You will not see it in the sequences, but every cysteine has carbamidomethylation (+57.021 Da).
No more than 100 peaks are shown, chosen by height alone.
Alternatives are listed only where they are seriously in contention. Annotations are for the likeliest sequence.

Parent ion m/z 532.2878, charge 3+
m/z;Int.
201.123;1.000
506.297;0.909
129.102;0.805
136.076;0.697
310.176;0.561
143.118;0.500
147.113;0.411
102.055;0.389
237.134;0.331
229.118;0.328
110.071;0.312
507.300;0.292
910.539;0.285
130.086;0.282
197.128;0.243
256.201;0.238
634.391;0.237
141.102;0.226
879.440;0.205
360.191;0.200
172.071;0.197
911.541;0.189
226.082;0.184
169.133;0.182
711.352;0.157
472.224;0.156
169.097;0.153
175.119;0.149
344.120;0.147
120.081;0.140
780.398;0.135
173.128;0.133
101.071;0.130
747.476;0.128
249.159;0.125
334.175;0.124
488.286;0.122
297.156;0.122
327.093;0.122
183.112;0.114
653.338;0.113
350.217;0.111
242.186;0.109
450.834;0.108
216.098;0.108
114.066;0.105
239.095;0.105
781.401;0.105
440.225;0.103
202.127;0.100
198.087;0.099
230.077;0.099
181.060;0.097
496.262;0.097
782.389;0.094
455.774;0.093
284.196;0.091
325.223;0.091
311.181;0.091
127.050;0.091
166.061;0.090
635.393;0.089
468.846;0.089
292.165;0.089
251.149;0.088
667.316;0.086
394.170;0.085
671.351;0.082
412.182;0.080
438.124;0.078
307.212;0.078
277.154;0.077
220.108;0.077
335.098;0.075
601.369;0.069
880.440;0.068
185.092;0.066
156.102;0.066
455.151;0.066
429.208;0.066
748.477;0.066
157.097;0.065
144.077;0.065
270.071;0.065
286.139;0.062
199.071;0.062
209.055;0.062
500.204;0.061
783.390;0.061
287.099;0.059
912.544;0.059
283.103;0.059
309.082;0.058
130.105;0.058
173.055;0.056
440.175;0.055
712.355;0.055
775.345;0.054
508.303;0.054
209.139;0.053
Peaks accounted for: 201.123 [a2], 506.297 [y4], 129.102 [y1-H2O], 136.076 [imm(Y)], 310.176 [y2], 147.113 [y1], 102.055 [imm(E)], 229.118 [b2], 507.300 [y4 isotope], 910.539 [y7], 130.086 [y1-NH3], 634.391 [y5], 360.191 [PVY internal], 911.541 [y7 isotope], 344.120 [NGDG internal], 747.476 [y6], 334.175 [GIY internal], 488.286 [y4-H2O], 202.127 [a2 isotope], 230.077 [GDG internal], 455.774 [y7²⁺], 325.223 [KPV internal], 311.181 [y2 isotope], 635.393 [y5 isotope], 292.165 [y2-H2O], 748.477 [y6 isotope], 286.139 [DGI internal], 287.099 [NGD internal], 912.544 [y7 2nd isotope], 130.105 [y1-H2O isotope], 508.303 [y4 2nd isotope]
Peptide matches: {"VENGDGIYLKPVYK": "99%"}
Calculated mass: 1593.8403 Da; Precursor error: +0.8 ppm; Explained intensity: 50%; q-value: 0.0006; Protein match: Complement factor H (Cfh, Q91YB6); Residues: 215-228

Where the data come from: Taxonomy: Rattus norvegicus. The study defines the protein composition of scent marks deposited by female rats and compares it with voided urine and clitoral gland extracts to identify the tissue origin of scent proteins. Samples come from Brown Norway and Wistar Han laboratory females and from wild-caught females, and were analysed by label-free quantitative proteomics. Sample conditions: method: nanoLC-MS/MS, data-dependent acquisition, label-free. Digestion: trypsin.